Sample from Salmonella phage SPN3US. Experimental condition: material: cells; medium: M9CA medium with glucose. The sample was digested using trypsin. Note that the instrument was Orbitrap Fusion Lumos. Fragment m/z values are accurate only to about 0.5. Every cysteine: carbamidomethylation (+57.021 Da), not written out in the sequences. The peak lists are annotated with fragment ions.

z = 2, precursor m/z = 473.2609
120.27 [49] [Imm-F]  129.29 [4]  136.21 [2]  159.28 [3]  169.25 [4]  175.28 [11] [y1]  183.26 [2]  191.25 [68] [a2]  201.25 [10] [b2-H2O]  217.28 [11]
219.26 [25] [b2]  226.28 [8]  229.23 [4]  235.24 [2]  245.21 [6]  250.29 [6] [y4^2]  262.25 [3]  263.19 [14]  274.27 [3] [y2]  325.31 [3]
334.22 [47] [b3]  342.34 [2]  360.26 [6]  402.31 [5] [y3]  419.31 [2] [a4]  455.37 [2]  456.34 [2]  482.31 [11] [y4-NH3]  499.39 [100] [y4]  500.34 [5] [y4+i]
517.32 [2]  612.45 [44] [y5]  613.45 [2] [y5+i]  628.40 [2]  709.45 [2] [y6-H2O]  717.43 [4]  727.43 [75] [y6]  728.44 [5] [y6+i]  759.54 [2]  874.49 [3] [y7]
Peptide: AFDLPQVR
Certainty: almost certain, 99%
Theoretical neutral mass: 944.5080 Da
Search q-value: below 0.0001
Observed mass: 944.507 Da